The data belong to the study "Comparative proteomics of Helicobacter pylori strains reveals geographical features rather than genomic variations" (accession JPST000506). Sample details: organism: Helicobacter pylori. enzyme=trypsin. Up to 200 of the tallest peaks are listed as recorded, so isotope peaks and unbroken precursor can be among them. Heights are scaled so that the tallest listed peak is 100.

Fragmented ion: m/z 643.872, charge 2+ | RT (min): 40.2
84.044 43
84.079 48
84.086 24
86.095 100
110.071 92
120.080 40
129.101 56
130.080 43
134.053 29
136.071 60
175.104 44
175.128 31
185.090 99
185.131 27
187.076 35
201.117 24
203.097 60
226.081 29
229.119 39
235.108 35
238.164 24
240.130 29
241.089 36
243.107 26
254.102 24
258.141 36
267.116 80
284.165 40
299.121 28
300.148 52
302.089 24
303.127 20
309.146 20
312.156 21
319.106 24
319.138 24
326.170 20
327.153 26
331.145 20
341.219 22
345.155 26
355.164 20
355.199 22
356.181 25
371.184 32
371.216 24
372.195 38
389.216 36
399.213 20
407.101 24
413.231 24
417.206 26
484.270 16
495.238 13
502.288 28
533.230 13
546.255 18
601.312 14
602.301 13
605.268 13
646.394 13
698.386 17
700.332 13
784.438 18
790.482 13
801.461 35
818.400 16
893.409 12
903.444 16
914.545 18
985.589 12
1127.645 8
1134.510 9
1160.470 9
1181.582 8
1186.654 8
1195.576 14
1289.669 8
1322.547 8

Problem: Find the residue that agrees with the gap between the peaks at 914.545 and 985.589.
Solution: The difference is 71.044, which corresponds to alanine (A), residue mass 71.037.

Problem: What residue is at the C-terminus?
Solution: The residue is lysine (K).

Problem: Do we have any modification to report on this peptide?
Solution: None.

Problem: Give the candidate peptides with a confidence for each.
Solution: TTVAIDAIINQK
Assignment confidence: very strong, 99%

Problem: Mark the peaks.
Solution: imm L/I 86.095, b_2-H2O 185.090, b_2 203.097, y_1-H2O 129.101, imm K-NH3 84.079, a_2 175.104, imm Q-NH3 84.044, b_3-H2O 284.165, y_3-NH3 372.195, y_2-NH3 258.141, y_3 389.216, y_7 801.461, y_4 502.288, b_4-H2O 355.199, internal IIN 341.219, y_7-NH3 784.438, y_8 914.545, y_9-H2O²⁺ 484.270, b_6 601.312, y_9 985.589